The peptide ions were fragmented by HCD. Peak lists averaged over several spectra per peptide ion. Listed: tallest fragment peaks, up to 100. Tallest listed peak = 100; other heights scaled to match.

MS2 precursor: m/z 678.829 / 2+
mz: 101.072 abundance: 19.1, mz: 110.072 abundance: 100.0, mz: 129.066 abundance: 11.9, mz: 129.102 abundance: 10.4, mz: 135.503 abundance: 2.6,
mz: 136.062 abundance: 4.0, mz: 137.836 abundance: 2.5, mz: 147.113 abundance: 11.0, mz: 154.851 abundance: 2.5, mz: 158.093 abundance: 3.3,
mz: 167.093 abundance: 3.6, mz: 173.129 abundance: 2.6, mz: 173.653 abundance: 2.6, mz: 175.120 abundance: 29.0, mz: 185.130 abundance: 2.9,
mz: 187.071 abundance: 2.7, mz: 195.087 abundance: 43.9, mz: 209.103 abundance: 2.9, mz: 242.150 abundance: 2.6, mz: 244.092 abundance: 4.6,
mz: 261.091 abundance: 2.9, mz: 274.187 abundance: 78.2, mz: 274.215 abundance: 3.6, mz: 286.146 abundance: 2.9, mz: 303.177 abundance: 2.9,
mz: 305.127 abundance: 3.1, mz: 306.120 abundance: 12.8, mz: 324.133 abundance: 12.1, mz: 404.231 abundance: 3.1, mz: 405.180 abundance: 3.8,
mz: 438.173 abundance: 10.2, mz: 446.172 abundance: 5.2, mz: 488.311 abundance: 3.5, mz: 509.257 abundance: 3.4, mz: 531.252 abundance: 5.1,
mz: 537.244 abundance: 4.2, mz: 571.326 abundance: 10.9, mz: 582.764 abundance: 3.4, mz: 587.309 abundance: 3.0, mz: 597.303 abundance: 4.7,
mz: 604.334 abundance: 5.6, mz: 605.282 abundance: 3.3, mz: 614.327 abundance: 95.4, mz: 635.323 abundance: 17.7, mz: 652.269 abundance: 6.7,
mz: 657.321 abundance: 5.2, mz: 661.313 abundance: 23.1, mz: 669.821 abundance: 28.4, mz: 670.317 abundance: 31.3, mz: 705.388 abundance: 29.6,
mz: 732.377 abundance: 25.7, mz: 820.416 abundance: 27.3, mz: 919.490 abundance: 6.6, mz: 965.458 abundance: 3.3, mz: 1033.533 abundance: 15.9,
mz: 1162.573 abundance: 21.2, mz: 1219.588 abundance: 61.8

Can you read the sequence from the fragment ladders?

Precursor at m/z 678.829 and 2+, hence neutral mass 1355.643 Da.

Series: y; read from: C-terminus; start: water plus a proton (19.018):
y1 175.120: +156.102 = R
y2 303.177: +128.057 = Q
y3 404.231: +101.054 = T
y5 604.334: +200.103 = perhaps L/I + S, or T + V (order unknown)
y6 705.388: +101.054 = T
y7 820.416: +115.028 = D
y8 919.490: +99.074 = V
y9 1033.533: +114.043 = N
y10 1162.573: +129.040 = E
y11 1219.588: +57.015 = G
What is left from the last y ion to MH+: 137.06 = H

The b-ion series, read from the N-terminus, with a start of 1.007 (one proton):
b2 195.087: +194.080 = perhaps G + H (order unknown)
b3 324.133: +129.046 = E
b4 438.173: +114.040 = N
b5 537.244: +99.071 = V
b6 652.269: +115.025 = D

What the steps support is HGENVDT(200.103 Da)TQR; they leave the rest open.

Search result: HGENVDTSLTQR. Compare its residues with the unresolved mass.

200.103 = SL (calculated 200.116)
Its calculated mass is 1355.643 Da, and the precursor gives 1355.643.

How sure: confident
Assignments:
| m/z | ion |
|---|---|
| 101.072 | imm Q |
| 110.072 | imm H |
| 158.093 | y1-NH3 |
| 167.093 | a2 |
| 175.120 | y1 |
| 187.071 | int GE |
| 195.087 | b2 |
| 244.092 | int EN |
| 286.146 | y2-NH3 |
| 303.177 | y2 |
| 306.120 | b3-H2O |
| 324.133 | b3 |
| 404.231 | y3 |
| 438.173 | b4 |
| 537.244 | b5 |
| 582.764 | b11-H2O 2+ |
| 587.309 | y5-NH3 |
| 604.334 | y5 |
| 652.269 | b6 |
| 669.821 | precursor-H2O 2+ |
| 670.317 | precursor-NH3 2+ |
| 705.388 | y6 |
| 820.416 | y7 |
| 919.490 | y8 |
| 1033.533 | y9 |
| 1162.573 | y10 |
| 1219.588 | y11 |